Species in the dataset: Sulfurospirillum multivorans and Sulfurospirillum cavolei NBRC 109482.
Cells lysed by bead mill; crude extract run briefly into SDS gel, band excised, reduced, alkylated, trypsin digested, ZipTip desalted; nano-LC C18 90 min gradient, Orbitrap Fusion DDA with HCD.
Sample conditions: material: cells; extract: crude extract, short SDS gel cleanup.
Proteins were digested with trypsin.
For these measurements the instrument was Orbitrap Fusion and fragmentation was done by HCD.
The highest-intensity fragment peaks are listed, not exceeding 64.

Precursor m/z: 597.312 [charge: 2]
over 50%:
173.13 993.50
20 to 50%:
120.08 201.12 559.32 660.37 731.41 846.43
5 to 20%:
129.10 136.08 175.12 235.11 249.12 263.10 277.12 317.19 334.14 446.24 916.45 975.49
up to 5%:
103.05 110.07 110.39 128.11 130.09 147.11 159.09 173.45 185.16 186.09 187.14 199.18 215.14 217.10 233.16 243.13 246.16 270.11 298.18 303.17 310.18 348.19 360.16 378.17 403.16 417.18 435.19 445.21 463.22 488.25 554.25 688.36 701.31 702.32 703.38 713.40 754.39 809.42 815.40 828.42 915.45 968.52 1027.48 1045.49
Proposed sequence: SIFDATLEAAR
Confidence: 0.99
PTMs: none
Explained intensity: 81%
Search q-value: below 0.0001
Protein: RND efflux system, inner membrane transporter CmeB (SMUL_1360, A0AA86AKY8)
Residues: 956-966
Taxon: Sulfurospirillum multivorans
Residues whose order the peaks leave open: S1-I2
Fragment annotation:
y1: 175.12
y2: 246.16
y3: 317.19
y4: 446.24
y5: 559.32
y6: 660.37
y7: 731.41
y8: 846.43
y9: 993.50
b2: 201.12
b3: 348.19
b4: 463.22
y7-H2O: 713.40
y8-H2O: 828.42
y9-H2O: 975.49
y9-H2O^2+: 488.25
b4-H2O: 445.21
a2: 173.13
int TL-CO: 187.14
int TL: 215.14
int FD-CO: 235.11
int LE: 243.13
int FD: 263.10
int FDA: 334.14
int FDAT: 435.19
Imm-F: 120.08